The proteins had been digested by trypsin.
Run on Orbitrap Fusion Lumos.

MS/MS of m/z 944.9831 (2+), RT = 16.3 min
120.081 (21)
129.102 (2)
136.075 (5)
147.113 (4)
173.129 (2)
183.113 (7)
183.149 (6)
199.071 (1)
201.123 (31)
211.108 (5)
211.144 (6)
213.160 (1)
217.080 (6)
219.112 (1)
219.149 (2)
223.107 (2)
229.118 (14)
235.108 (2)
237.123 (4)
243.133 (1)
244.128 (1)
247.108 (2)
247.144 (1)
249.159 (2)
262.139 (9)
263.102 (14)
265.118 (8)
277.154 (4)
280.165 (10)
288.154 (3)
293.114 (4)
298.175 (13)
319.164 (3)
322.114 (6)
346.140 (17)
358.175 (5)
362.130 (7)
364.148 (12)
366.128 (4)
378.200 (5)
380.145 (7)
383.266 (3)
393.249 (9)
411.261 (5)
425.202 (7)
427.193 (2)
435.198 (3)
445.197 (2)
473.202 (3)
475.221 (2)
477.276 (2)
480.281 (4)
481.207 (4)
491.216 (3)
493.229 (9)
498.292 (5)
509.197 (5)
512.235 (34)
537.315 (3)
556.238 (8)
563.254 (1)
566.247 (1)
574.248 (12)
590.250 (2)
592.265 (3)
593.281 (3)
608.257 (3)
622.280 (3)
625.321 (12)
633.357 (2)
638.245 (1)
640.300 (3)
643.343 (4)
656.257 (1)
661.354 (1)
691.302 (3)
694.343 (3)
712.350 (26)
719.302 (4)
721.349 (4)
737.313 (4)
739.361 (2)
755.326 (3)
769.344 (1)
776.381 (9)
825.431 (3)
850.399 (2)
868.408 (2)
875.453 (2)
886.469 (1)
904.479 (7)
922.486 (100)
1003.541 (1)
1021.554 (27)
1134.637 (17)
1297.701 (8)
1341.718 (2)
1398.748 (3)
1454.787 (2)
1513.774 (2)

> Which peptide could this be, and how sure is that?
EVFDTYLVPISISYDK (confidence 0.99)

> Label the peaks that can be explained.
F immonium 120.08
y1-H2O+ 129.10
Y immonium 136.08
y1+ 147.11
internal PI-CO 183.15
internal DT-H2O 199.07
a2+ 201.12
b2-H2O+ 211.11
internal PI 211.14
internal LV 213.16
internal DT 217.08
internal VF-CO 219.15
b2+ 229.12
internal FD-CO 235.11
internal TY-CO 237.12
y2-H2O+ 244.13
internal TY-H2O 247.11
internal VF 247.14
internal YL-CO 249.16
y2+ 262.14
internal FD 263.10
internal TY 265.12
internal YL 277.15
internal PIS-H2O 280.17
internal SIS 288.15
internal PIS 298.18
internal FDT-H2O 346.14
b3-H2O+ 358.18
internal FDT 364.15
internal SYD 366.13
internal TYL 378.20
internal DTY 380.15
internal PISI 411.26
y3+ 425.20
b4-H2O+ 473.20
b4+ 491.22
internal DTYL 493.23
internal PISIS 498.29
y4+ 512.24
b5-H2O+ 574.25
b5+ 592.27
y5+ 625.32
internal PISISY 661.35
y6-H2O+ 694.34
y6+ 712.35
b6-H2O+ 737.31
b6+ 755.33
y7+ 825.43
b7-H2O+ 850.40
b7+ 868.41
y8-H2O+ 904.48
y8+ 922.49
y9-H2O+ 1003.54
y9+ 1021.55
y10+ 1134.64
y11+ 1297.70
y12+ 1398.75
y13+ 1513.77

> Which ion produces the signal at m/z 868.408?
The ion observed at m/z 868.408 is b7+. It represents the first 7 residues (EVFDTYL), charge 1+.

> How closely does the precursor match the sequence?
The deviation from the calculated m/z of 944.9826 is +0.6 ppm.

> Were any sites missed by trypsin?
No site was missed.